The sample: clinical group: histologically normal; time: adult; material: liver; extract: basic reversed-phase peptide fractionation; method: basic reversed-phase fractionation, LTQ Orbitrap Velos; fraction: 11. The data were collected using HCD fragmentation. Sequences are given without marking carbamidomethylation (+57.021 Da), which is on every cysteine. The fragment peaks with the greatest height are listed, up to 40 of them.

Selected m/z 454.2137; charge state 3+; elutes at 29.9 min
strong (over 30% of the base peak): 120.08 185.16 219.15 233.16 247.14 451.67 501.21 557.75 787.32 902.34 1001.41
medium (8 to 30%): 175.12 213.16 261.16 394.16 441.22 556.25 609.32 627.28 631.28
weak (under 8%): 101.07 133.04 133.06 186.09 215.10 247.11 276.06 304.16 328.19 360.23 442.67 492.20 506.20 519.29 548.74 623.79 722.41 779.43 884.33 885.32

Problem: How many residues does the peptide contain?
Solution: 11 residues.

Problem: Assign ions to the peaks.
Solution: 175.12 (y_1 +R), 304.16 (y_2 +E), 441.22 (y_3 +H), 556.25 (y_4 +D), 627.28 (y_5 +A), 787.32 (y_6 +C), 394.16 (y_6^2), 902.34 (y_7 +D), 451.67 (y_7^2), 1001.41 (y_8 +V), 501.21 (y_8^2), 557.75 (y_9^2 +L), 631.28 (y_10^2 +F), 247.14 (b_2 +VF), 360.23 (b_3 +L), 884.33 (y_7-H2O), 885.32 (y_7-NH3), 442.67 (y_7-H2O^2), 492.20 (y_8-H2O^2), 548.74 (y_9-H2O^2), 219.15 (a_2), 185.16 (int. LV-CO), 213.16 (int. LV), 215.10 (int. VD), 233.16 (int. FL-CO), 261.16 (int. FL), 276.06 (int. DC), 328.19 (int. LVD), 120.08 (Imm-F), 133.04 (Imm-C(cam))

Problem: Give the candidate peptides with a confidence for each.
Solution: VFLVDCADHER
Posterior probability: 99%
Also possible: none